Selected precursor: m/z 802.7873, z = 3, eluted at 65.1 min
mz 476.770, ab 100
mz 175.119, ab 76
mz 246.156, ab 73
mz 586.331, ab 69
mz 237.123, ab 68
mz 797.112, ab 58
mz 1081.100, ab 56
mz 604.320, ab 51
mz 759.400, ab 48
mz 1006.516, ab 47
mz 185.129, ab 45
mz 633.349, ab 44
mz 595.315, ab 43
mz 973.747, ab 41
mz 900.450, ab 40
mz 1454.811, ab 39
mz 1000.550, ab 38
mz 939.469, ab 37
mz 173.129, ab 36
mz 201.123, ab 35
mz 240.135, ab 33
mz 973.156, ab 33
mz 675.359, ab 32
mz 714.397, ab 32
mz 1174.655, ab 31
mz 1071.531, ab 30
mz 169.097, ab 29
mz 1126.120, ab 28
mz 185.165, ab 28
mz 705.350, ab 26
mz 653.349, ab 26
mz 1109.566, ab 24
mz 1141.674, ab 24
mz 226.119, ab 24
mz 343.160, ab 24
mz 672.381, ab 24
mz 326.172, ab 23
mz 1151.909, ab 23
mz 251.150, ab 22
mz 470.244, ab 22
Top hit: RLVSRPQDALEGVILSPSLEAR (60%)
Fragment matches:
mz 476.770, ab 100, id b(8)^2+
mz 175.119, ab 76, id y(1)
mz 246.156, ab 73, id y(2)
mz 586.331, ab 69, id none
mz 237.123, ab 68, id none
mz 797.112, ab 58, id parent-NH3^3+
mz 1081.100, ab 56, id b(20)^2+
mz 604.320, ab 51, id none
mz 759.400, ab 48, id y(7)
mz 1006.516, ab 47, id none
mz 185.129, ab 45, id none
mz 633.349, ab 44, id b(11)^2+
mz 595.315, ab 43, id none
mz 973.747, ab 41, id none
mz 900.450, ab 40, id none
mz 1454.811, ab 39, id y(14)
mz 1000.550, ab 38, id none
mz 939.469, ab 37, id none
mz 173.129, ab 36, id none
mz 201.123, ab 35, id none
mz 240.135, ab 33, id none
mz 973.156, ab 33, id none
mz 675.359, ab 32, id none
mz 714.397, ab 32, id none
mz 1174.655, ab 31, id none
mz 1071.531, ab 30, id none
mz 169.097, ab 29, id none
mz 1126.120, ab 28, id none
mz 185.165, ab 28, id none
mz 705.350, ab 26, id none
mz 653.349, ab 26, id b(12)-NH3^2+
mz 1109.566, ab 24, id none
mz 1141.674, ab 24, id none
mz 226.119, ab 24, id none
mz 343.160, ab 24, id none
mz 672.381, ab 24, id none
mz 326.172, ab 23, id none
mz 1151.909, ab 23, id none
mz 251.150, ab 22, id none
mz 470.244, ab 22, id none

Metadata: Source organism: Mus musculus. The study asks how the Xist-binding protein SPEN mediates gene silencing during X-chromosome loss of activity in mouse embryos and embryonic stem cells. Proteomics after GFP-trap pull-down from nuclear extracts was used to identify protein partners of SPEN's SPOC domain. Conditions of this sample: material: nuclear extract; extract: GFP-trap immunoprecipitate. Proteins were cut into peptides with trypsin. The measurements used Q Exactive HF-X as the mass spectrometer and HCD for fragmentation.